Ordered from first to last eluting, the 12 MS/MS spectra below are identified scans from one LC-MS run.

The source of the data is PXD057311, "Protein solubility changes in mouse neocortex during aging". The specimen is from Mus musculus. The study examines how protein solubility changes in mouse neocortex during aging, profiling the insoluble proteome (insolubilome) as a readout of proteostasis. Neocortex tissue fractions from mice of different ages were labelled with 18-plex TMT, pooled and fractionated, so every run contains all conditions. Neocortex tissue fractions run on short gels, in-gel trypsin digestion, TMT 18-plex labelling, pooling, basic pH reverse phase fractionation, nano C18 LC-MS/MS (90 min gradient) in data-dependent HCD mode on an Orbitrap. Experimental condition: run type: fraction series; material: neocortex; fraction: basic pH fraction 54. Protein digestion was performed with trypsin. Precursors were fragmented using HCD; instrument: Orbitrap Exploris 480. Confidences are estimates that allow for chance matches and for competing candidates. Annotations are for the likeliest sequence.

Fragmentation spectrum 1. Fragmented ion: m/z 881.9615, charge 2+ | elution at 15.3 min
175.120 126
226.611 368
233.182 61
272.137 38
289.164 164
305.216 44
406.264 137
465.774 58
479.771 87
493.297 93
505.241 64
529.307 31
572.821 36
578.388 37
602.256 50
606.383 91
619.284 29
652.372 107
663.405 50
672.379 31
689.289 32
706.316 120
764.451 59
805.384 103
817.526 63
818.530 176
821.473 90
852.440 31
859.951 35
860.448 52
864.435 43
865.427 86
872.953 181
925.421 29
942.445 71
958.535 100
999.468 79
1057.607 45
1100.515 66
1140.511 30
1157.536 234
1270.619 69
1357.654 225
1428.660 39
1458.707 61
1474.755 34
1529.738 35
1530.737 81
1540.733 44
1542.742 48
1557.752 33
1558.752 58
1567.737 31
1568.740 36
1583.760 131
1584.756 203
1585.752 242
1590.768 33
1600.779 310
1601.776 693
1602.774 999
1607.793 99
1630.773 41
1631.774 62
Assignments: y1 (175.120); y2-NH3 (272.137); y2 (289.164); cleaved tag (305.216); b1 (406.264); b7++ (479.771); b2 (493.297); y4 (505.241); b8++ (529.307); b9++ (572.821); a3 (578.388); y5-NH3 (602.256); b3 (606.383); y5 (619.284); b4 (663.405); y6-NH3 (689.289); y6 (706.316); b5 (764.451); y7 (805.384); b6 (821.473); parent-H2O++ (872.953); y8-NH3 (925.421); y8 (942.445); b7 (958.535); y9 (999.468); b8 (1057.607); y10 (1100.515); y11-NH3 (1140.511); y11 (1157.536); y12 (1270.619); y13 (1357.654); b12 (1474.755)
Assignment: (tmtpro)-TSLGTGHVSNSENR - confident
PTMs: a TMTpro tag on the N-terminus; Explained intensity: 38%; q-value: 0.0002; From protein: Junctional cadherin 5-associated protein (Jcad, Q5DTX6)

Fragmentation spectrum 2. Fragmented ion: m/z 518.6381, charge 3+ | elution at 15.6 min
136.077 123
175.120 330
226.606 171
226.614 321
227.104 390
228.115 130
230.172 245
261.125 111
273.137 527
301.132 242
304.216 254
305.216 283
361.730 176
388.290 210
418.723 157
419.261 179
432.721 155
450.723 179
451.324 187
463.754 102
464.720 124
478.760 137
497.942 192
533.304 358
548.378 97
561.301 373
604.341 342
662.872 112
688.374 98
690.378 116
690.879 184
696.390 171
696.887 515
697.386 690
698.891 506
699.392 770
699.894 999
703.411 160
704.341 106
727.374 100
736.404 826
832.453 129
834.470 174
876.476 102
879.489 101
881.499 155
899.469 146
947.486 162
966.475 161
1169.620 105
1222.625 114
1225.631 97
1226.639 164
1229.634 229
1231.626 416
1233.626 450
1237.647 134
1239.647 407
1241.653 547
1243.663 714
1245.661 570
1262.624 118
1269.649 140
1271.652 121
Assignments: y2++ (304.216); cleaved tag (305.216); y3++ (361.730); b1 (419.261); y1 (451.324); b2 (533.304); b3 (604.341); b4 (703.411); b5 (832.453); y4-NH3 (834.470); b6 (947.486)
Assignment: (tmtpro)-NNAVEDRK(tmtpro) - probable
PTMs: a TMTpro tag on the N-terminus and a TMTpro tag on K8; Explained intensity: 14%; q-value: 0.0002; From protein: CUGBP Elav-like family member 1 (Celf1, P28659)

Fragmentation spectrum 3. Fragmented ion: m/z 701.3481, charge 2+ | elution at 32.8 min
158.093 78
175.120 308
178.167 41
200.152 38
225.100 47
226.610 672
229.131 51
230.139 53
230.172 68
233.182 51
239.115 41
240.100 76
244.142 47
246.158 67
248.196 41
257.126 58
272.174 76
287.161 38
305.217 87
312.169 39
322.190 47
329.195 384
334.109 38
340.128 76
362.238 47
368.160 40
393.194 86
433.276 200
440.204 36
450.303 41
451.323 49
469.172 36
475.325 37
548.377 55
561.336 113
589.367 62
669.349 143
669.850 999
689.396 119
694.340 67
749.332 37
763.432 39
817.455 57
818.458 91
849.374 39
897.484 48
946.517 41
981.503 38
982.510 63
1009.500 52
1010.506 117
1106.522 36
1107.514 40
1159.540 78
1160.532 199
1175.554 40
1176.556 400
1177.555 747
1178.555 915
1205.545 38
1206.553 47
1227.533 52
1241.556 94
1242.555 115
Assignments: y1-NH3 (158.093); y1 (175.120); y2-NH3 (229.131); y2 (246.158); cleaved tag (305.217); y3-CH4SO (329.195); b1 (362.238); y3 (393.194); b2 (475.325); b3 (589.367); parent-CH4SO++ (669.349); y7-CH4SO (749.332); b5 (763.432); a7 (981.503); b7 (1009.500)
Assignment: (tmtpro)-GLNSSMDM(ox)AR - probable
PTMs: a TMTpro tag on the N-terminus and oxidation on M8; Explained intensity: 19%; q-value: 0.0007; From protein: Ras/Rap GTPase-activating protein SynGAP (Syngap1, F6SEU4)

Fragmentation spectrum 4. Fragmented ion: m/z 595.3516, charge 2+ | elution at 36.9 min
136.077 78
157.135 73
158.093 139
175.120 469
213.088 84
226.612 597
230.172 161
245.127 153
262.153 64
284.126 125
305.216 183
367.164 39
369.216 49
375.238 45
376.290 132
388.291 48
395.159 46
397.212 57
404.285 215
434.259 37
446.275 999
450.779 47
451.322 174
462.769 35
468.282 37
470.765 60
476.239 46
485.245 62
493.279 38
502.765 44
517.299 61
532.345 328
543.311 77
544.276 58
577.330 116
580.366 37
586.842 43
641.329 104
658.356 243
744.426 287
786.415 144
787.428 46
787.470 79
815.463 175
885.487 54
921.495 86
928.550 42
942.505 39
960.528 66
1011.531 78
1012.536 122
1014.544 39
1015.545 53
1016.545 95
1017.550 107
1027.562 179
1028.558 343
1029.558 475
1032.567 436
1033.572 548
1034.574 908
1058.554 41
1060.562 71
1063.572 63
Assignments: y1-NH3 (158.093); y1 (175.120); y2-NH3 (245.127); y2 (262.153); internal PDA (284.126); cleaved tag (305.216); y3 (375.238); a1 (376.290); internal PDAI (397.212); b1 (404.285); y4 (446.275); b2 (532.345); y5-NH3 (544.276); parent-NH3++ (586.842); y6-NH3 (641.329); y6 (658.356); b4 (744.426); y7 (786.415); a5 (787.470); b5 (815.463); b6 (928.550)
Assignment: (tmtpro)-VQPDAISR - confident
PTMs: a TMTpro tag on the N-terminus; Explained intensity: 41%; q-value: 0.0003; From protein: Myotubularin-related protein 5 (Sbf1, Q6ZPE2)

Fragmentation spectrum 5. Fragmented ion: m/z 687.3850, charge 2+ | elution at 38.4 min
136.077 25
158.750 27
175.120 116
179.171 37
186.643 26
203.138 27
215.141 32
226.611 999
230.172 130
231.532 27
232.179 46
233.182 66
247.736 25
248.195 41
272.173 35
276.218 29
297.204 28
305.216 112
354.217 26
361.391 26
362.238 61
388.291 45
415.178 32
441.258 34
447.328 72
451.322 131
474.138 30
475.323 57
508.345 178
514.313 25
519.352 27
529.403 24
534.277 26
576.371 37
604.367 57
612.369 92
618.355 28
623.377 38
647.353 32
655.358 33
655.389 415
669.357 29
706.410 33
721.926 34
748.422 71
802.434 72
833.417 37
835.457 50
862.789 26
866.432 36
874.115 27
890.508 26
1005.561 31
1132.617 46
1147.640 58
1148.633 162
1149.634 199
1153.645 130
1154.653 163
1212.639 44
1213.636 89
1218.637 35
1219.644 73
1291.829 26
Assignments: cleaved tag (305.216); b1 (362.238); a2 (447.328); y1 (451.322); b2 (475.323); y2 (508.345); a3 (576.371); b3 (604.367); y3 (623.377); parent-CH4SO++ (655.389); y4-CH4SO (706.410); b5-CH4SO (802.434); y5-CH4SO (835.457); b5 (866.432)
Assignment: (tmtpro)-GIEM(ox)DGK(tmtpro) - probable
PTMs: a TMTpro tag on the N-terminus, oxidation on M4 and a TMTpro tag on K7; Explained intensity: 28%; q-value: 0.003; From protein: Sodium/calcium exchanger 3 (Slc8a3, S4R2P9)

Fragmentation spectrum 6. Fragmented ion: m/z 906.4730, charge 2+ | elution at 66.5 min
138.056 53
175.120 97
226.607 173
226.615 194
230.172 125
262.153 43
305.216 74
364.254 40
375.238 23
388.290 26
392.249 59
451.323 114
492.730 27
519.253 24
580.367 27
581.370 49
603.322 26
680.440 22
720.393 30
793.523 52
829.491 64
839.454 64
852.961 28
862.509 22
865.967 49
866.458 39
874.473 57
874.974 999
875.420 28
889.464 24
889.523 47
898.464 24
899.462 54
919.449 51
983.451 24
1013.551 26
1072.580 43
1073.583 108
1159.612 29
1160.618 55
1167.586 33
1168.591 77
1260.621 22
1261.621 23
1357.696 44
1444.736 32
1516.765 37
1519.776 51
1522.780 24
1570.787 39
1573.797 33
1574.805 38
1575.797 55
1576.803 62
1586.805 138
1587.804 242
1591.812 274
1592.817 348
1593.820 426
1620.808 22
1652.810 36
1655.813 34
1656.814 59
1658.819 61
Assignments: y1 (175.120); y2 (262.153); cleaved tag (305.216); a1 (364.254); y3 (375.238); b1 (392.249); y7 (829.491); parent-CH4SO++ (874.473); b7-CH4SO (919.449); b7 (983.451); y9 (1072.580); y10 (1159.612); b10-CH4SO (1260.621); b10-CH4SO isotope (1261.621); b13-NH3 (1620.808)
Assignment: (tmtpro)-SGGM(ox)SNELNNIISR - probable
PTMs: a TMTpro tag on the N-terminus and oxidation on M4; Explained intensity: 13%; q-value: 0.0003; From protein: ATP-citrate synthase (Acly, Q91V92)

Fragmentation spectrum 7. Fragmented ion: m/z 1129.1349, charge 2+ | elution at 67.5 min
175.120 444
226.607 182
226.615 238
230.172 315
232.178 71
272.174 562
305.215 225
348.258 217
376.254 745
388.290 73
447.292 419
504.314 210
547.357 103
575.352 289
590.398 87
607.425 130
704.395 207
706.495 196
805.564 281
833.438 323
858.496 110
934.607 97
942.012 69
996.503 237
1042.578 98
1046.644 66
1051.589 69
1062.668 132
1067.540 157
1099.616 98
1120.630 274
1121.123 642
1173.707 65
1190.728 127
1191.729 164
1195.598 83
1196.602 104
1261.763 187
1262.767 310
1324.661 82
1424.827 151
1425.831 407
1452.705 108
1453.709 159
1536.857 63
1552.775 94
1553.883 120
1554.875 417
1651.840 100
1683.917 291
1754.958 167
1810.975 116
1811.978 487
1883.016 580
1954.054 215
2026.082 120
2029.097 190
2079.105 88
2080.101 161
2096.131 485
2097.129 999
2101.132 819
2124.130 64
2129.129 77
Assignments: y1 (175.120); cleaved tag (305.215); a1 (348.258); b1 (376.254); b2 (447.292); b3 (504.314); a4 (547.357); b4 (575.352); y2-NH3 (590.398); y2 (607.425); b5 (704.395); y3 (706.495); y4 (805.564); b6 (833.438); y5 (934.607); b7 (996.503); y6 (1062.668); b8 (1067.540); parent-NH3++ (1120.630); parent-NH3++ isotope (1121.123); y7-NH3 (1173.707); y7 (1190.728); y7 isotope (1191.729); b9 (1195.598); b9 isotope (1196.602); y8 (1261.763); y9 (1424.827); b11 (1452.705); b11 isotope (1453.709); y10-NH3 (1536.857); y10 (1553.883); y13 (1810.975)
Assignment: (tmtpro)-AAGAEEYAQQEVVK(tmtpro)R - confident
PTMs: a TMTpro tag on the N-terminus and a TMTpro tag on K14; Explained intensity: 46%; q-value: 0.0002; From protein: 2',3'-cyclic-nucleotide 3'-phosphodiesterase (Cnp, P16330)

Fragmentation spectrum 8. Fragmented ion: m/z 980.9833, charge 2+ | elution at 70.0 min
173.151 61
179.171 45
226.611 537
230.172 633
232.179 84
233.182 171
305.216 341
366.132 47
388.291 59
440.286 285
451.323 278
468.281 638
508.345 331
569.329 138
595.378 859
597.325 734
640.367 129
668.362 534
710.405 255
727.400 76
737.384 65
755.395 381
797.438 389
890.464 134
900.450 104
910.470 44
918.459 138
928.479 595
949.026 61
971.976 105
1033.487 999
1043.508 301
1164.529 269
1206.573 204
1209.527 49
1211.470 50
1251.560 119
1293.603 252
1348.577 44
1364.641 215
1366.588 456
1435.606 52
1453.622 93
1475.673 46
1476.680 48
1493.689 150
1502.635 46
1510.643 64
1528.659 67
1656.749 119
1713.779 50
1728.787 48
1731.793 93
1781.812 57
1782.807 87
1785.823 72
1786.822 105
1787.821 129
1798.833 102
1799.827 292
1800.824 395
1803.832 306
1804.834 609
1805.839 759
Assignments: cleaved tag (305.216); internal SYD (366.132); a1 (440.286); y1 (451.323); b1 (468.281); y2 (508.345); a2 (569.329); y3 (595.378); b2 (597.325); a3 (640.367); b3 (668.362); y4 (710.405); a4 (727.400); b4-H2O (737.384); b4 (755.395); y5 (797.438); a5 (890.464); b5-H2O (900.450); y6-H2O (910.470); b5 (918.459); y6 (928.479); parent-H2O++ (971.976); b6 (1033.487); y7 (1043.508); b7 (1164.529); y8 (1206.573); b8 (1251.560); y9 (1293.603); b9-H2O (1348.577); y10 (1364.641); b9 (1366.588); b10-H2O (1435.606); b10 (1453.622); y11-H2O (1475.673); y11-H2O isotope (1476.680); y11 (1493.689); b11 (1510.643)
Assignment: (tmtpro)-YEASYDMSDSGK(tmtpro) - confident
PTMs: a TMTpro tag on the N-terminus and a TMTpro tag on K12; Explained intensity: 66%; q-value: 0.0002; From protein: ATP-dependent 6-phosphofructokinase, platelet type (Pfkp, Q9WUA3)

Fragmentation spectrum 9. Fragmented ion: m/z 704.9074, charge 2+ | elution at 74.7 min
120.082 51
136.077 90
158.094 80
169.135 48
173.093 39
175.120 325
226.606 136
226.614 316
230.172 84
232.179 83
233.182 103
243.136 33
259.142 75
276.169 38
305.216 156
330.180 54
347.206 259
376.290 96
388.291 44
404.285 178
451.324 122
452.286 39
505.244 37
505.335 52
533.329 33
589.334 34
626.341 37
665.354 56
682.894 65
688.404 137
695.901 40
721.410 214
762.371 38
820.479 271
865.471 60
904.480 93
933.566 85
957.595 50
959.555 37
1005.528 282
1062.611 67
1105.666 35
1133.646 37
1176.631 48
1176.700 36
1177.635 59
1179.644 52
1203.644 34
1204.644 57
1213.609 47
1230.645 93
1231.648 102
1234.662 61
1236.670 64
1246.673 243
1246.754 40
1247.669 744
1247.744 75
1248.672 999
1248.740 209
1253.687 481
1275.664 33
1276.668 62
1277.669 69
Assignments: y1-NH3 (158.094); y1 (175.120); y2-NH3 (259.142); y2 (276.169); cleaved tag (305.216); y3-NH3 (330.180); y3 (347.206); a1 (376.290); b1 (404.285); b2 (505.335); y5 (589.334); y6 (688.404); parent-H2O++ (695.901); b4 (721.410); b5 (820.479); y8 (904.480); b6 (933.566); y9 (1005.528); b7 (1062.611); b8 (1133.646)
Assignment: (tmtpro)-VTSEVLEATR - confident
PTMs: a TMTpro tag on the N-terminus; Explained intensity: 33%; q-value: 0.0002; From protein: PALM2-AKAP2 fusion protein (Pakap, O54931)

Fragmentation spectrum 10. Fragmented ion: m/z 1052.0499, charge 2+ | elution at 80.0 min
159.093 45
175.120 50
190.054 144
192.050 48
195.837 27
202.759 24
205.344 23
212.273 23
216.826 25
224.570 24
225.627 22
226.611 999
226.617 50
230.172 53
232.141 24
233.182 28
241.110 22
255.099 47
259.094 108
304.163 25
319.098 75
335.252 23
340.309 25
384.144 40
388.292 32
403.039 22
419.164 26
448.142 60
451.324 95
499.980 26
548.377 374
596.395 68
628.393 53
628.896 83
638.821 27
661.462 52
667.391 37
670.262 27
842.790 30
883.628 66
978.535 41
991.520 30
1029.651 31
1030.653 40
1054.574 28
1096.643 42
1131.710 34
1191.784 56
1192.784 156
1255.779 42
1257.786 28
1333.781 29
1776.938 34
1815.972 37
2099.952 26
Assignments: immonium W (159.093); b1 (190.054); b2-CH4SO (255.099); b2 (319.098); b3-CH4SO (384.144); b3 (448.142); y1 (451.324); y5-CH4SO++ (596.395); y5++ (628.393); y2 (883.628); y5-CH4SO (1191.784); y5 (1255.779)
Assignment: (ac)-M(ox)EEWDVPQM(ox)K(tmtpro)K(tmtpro) - confident
PTMs: acetylation on the N-terminus, oxidation on M1, oxidation on M9, a TMTpro tag on K10 and a TMTpro tag on K11; Explained intensity: 21%; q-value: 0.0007; From protein: Guanine nucleotide-binding protein G(I)/G(S)/G(O) subunit gamma-13 (Gng13, Q9JMF3)

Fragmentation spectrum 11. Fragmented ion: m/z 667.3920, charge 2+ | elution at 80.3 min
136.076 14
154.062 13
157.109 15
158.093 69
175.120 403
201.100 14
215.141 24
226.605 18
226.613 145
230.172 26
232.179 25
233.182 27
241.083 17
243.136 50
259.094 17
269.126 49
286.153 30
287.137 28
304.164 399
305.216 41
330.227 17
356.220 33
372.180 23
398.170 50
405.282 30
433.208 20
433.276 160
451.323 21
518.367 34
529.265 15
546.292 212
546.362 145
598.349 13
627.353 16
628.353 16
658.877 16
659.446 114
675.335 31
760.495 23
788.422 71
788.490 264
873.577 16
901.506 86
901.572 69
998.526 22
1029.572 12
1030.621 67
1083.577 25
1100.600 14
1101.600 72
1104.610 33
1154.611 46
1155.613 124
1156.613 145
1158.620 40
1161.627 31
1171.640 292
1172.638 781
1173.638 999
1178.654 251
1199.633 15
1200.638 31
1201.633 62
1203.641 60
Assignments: y1-H2O (157.109); y1-NH3 (158.093); y1 (175.120); y2-H2O (286.153); y2-NH3 (287.137); y2 (304.164); cleaved tag (305.216); internal ILE (356.220); internal ELE (372.180); a1 (405.282); y3 (433.208); b1 (433.276); a2 (518.367); y4-NH3 (529.265); y4 (546.292); b2 (546.362); parent-NH3++ (658.877); b3 (659.446); y5 (675.335); a4 (760.495); y6 (788.422); b4 (788.490); a5 (873.577); y7 (901.506); b5 (901.572); b6 (1030.621)
Assignment: (tmtpro)-QILELEER - confident
PTMs: a TMTpro tag on the N-terminus; Explained intensity: 40%; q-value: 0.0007; From protein: Alpha-internexin (Ina, P46660)

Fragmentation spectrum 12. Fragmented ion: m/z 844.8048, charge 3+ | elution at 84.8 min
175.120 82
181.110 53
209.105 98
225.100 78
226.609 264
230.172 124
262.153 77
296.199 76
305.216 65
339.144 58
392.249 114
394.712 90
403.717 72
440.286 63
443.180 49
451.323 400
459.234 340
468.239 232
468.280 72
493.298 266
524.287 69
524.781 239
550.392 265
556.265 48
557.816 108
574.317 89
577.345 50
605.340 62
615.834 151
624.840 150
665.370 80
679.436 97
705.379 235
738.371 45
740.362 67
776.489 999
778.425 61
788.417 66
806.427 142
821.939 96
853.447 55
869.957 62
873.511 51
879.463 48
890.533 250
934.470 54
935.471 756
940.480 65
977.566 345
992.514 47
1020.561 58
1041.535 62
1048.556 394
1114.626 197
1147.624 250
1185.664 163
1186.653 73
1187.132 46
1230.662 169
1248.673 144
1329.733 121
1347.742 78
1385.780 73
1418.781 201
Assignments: internal AH-CO (181.110); internal AH (209.105); internal HS (225.100); cleaved tag (305.216); internal HSN (339.144); b1 (392.249); internal PDTE (443.180); y1 (451.323); b2 (493.298); y2 (550.392); internal PDTEL (556.265); y7++ (557.816); y3 (679.436); b4 (705.379); y4 (776.489); b12++ (778.425); b5-H2O (788.417); b5 (806.427); b13++ (821.939); b14-H2O++ (869.957); y5-NH3 (873.511); y5 (890.533); b6 (935.471); y6 (977.566); y16++ (1020.561); b17++ (1041.535); b7 (1048.556); y7 (1114.626); b8 (1147.624); y8 (1185.664); b9-H2O (1230.662); b9 (1248.673); b10-H2O (1329.733); b10 (1347.742); y10 (1385.780); b11 (1418.781)
Assignment: (tmtpro)-STPDTELVTVAHSNPEVK(tmtpro) - confident
PTMs: a TMTpro tag on the N-terminus and a TMTpro tag on K18; Explained intensity: 70%; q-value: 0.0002; From protein: Cyclin-dependent kinase 12 (Cdk12, Q14AX6)